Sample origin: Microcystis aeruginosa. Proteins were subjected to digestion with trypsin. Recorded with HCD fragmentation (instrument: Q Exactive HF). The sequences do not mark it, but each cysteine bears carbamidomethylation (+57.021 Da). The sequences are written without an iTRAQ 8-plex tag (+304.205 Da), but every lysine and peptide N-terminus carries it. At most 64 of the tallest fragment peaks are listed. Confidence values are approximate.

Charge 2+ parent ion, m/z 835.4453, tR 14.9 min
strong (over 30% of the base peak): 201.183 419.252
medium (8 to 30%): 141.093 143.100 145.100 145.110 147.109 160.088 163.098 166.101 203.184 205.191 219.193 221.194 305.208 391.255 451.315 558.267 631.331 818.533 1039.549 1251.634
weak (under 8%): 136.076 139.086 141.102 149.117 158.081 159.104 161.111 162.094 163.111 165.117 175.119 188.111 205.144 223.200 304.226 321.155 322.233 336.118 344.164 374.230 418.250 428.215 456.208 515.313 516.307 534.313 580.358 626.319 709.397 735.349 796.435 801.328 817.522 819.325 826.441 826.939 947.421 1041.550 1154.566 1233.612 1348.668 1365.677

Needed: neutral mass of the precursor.
The calculation (m/z − 1.00728) × 2 returns 1668.876 Da.

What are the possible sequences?
NPN[+0.9840]SGVSEEK
P(correct): 99%
Alternative assignments: none close

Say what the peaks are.
y(1)+ at 451.315, y(2)+ at 580.358, y(3)+ at 709.397, y(4)+ at 796.435, y(7)+ at 1039.549, y(8)+ at 1154.566, y(9)+ at 1251.634, y(9)++ at 626.319, b(1)+ at 419.252, b(2)+ at 516.307, b(3)+ at 631.331, y(9)-H2O+ at 1233.612, a(1)+ at 391.255, precursor-H2O++ at 826.441, internal PN[+0.9840]SGV at 456.208, intact tag at 305.208, precursor-H2O++ M+1 at 826.939

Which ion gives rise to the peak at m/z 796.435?
The ion y(4)+ accounts for m/z 796.435: the last 4 residues (SEEK), charge 1+.

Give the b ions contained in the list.
b1, b2 and b3.

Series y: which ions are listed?
y1, y2, y3, y4, y7, y8 and y9.